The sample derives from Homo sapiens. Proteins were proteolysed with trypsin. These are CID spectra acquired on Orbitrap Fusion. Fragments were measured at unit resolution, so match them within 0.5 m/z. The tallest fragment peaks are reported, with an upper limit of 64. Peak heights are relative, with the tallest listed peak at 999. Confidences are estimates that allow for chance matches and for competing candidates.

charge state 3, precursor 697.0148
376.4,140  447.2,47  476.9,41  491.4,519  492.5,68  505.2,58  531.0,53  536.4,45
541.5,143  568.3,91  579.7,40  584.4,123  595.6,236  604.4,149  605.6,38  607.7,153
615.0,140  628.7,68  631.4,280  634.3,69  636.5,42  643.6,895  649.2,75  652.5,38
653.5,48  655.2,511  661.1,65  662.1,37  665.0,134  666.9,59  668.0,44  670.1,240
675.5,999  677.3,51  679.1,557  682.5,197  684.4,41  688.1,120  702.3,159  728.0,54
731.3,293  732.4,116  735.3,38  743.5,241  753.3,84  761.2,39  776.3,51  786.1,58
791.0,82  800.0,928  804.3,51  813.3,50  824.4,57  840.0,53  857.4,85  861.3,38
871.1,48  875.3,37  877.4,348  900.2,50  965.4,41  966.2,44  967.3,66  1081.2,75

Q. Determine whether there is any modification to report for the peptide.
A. Yes, it has acetylation on the N-terminus, oxidation on M1, oxidation on M3, a TMT 6/10/11-plex tag on K5 and a TMT 6/10/11-plex tag on K12.

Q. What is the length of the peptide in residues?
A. 12 residues in total.

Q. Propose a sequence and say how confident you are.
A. {"(ac)-M(ox)EM(ox)EK(tmt)EFEQIDK(tmt)": "firm"}

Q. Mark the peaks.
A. 376.4 [y1 +K(tmt)] | 491.4 [y2 +D] | 604.4 [y3 +I] | 541.5 [b6++] | 615.0 [b7++ +F] | 679.1 [b8++ +E] | 743.5 [b9++ +Q] | 800.0 [b10++ +I] | 857.4 [b11++ +D] | 791.0 [b10-H2O++] | 492.5 [y2 isotope] | 605.6 [y3 isotope]

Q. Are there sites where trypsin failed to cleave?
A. 1, namely after K5.